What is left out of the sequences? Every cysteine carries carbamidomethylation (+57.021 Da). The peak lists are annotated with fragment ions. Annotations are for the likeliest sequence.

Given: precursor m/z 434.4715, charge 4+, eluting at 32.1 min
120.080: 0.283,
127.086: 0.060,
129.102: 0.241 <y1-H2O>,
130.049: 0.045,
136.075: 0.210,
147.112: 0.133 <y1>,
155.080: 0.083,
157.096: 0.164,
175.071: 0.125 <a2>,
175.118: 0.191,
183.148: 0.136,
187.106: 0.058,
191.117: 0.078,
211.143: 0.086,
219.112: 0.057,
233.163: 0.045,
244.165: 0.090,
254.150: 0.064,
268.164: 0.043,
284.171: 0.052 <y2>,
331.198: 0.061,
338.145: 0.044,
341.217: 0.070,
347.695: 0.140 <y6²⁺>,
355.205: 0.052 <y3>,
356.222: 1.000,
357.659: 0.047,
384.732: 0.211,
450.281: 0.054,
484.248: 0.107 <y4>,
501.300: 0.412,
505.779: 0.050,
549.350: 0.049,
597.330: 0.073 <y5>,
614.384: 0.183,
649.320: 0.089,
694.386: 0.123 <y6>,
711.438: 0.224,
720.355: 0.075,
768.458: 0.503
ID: DSEAHLTISSPLEAHK
Probability: 90%
Molecular formula: C74H119N21O27
Monoisotopic mass: 1733.8584 Da
Precursor error: -0.9 ppm
Matched intensity: 18%
Neutral mass: 1733.857 Da
Residues the ladder does not order: D1-S10

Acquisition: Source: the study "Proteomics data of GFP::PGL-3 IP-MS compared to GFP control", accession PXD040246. The biological material was derived from Caenorhabditis elegans. Conditions of this sample: material: embryos; treatment: heat stress (26 °C); extract: GFP-Trap immunoprecipitation. The proteins underwent trypsin digestion. Acquired on Orbitrap Exploris 480 with HCD.